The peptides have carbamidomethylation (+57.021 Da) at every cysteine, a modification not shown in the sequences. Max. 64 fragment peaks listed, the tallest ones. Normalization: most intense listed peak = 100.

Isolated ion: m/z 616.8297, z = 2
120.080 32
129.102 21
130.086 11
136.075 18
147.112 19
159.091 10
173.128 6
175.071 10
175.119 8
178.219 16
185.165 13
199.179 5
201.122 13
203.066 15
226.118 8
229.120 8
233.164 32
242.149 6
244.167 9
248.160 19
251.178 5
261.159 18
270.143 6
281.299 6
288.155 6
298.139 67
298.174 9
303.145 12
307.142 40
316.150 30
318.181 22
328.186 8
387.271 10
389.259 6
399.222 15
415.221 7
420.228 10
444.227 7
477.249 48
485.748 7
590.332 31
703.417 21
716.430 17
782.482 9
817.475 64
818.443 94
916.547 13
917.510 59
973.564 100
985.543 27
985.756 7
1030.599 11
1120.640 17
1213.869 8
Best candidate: DSLVDIIGICK (99%)
PTMs: only the fixed ones | Monoisotopic mass: 1231.6482 Da | Error: -2.7 ppm | Share of listed intensity explained: 51% | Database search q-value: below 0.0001 | Source protein: Replication protein A 70 kDa DNA-binding subunit (RPA1, P27694) | Protein positions: 314-324 | Protein's organism: Homo sapiens | Measured neutral mass: 1231.645 Da
What each peak is:
818.44: y7
298.14: b3-H2O
917.51: y8
477.25: y4
307.14: y2
590.33: y5
316.15: b3
703.42: y6
129.10: y1-H2O
147.11: y1
399.22: internal DIIG
203.07: b2
201.12: internal SL
130.09: y1-NH3
1030.60: y9
420.23: y3
175.07: a2
229.12: internal DI
328.19: internal LVD
415.22: b4
444.23: internal IGIC
173.13: internal SL-CO
288.16: a3

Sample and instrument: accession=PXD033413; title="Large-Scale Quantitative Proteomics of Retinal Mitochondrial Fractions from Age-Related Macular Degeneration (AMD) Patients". The biological source of the sample is Homo sapiens. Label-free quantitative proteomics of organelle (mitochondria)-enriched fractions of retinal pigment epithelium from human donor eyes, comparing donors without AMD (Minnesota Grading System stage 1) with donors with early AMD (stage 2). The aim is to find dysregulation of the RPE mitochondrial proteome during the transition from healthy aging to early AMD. Sample details: material: retinal pigment epithelium, organelle-enriched fraction; clinical group: early AMD (Minnesota Grading System stage 2). Proteins were digested with trypsin. The experiment used Orbitrap Fusion Lumos as its mass spectrometer.